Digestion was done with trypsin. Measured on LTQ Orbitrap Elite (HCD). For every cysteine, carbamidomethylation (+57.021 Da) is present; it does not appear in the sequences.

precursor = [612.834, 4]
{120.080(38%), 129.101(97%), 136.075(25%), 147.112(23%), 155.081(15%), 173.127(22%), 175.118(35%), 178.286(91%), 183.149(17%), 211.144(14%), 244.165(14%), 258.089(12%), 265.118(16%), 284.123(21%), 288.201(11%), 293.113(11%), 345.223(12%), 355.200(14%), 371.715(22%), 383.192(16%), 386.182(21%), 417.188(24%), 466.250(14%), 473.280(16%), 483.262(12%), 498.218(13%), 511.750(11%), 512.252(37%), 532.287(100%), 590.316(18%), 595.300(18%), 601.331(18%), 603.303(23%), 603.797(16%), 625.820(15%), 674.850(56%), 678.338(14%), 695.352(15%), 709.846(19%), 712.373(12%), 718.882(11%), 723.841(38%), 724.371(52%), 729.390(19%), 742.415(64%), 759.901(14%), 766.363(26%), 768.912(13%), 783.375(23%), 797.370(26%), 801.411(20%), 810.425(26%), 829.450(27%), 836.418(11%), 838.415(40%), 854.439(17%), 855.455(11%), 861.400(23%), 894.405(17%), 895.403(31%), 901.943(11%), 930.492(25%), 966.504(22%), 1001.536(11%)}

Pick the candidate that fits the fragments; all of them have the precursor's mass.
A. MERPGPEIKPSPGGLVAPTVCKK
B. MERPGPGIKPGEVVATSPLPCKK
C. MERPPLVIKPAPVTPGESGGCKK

Choice B (MERPGPGIKPGEVVATSPLPCKK).

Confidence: 0.99
Assigned peaks:
m/z 129.101: y(1)-H2O
m/z 147.112: y(1)
m/z 284.123: int. PGE
m/z 371.715: y(6)^2+
m/z 383.192: int. PGEV
m/z 386.182: int. PCK
m/z 417.188: b(3)
m/z 483.262: b(14)^3+
m/z 532.287: y(4)
m/z 674.850: b(13)^2+
m/z 742.415: y(6)
m/z 759.901: b(15)^2+
m/z 801.411: b(16)-H2O^2+
m/z 810.425: b(16)^2+
m/z 829.450: y(7)
m/z 838.415: b(8)
m/z 930.492: y(8)
m/z 966.504: b(9)
m/z 1001.536: y(9)